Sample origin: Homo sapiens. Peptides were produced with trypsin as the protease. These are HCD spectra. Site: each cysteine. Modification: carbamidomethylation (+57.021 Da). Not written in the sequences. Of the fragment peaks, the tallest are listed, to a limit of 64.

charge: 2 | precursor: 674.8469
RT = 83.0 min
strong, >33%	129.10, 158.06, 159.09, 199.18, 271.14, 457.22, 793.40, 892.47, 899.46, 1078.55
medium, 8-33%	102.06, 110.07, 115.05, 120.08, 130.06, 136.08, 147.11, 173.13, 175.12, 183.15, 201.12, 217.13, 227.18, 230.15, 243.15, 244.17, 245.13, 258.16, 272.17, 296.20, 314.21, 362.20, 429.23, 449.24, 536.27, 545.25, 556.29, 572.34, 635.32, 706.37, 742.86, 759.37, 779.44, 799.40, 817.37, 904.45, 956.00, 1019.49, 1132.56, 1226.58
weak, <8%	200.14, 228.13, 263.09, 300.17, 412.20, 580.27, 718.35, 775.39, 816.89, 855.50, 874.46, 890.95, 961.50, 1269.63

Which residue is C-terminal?
K, lysine.

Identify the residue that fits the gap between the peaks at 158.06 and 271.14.
gap=113.08; residue=leucine or isoleucine (L/I); residue mass=113.08

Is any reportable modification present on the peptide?
Yes, it bears carbamylation on the N-terminus.

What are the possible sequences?
(carb)-NIWVSGLSSNTK (99%)

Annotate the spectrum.
793.40 y8, 271.14 b2, 158.06 b1, 129.10 y1-H2O, 892.47 y9, 457.22 b3, 159.09 imm. W, 1078.55 y10, 706.37 y7, 536.27 y5, 243.15 a2, 201.12 internal LS, 556.29 b4, 230.15 y2-H2O, 173.13 internal LS-CO, 147.11 y1, 449.24 y4, 429.23 a3, 362.20 y3, 272.17 internal IW-CO, 874.46 y9-H2O, 300.17 internal IW, 775.39 y8-H2O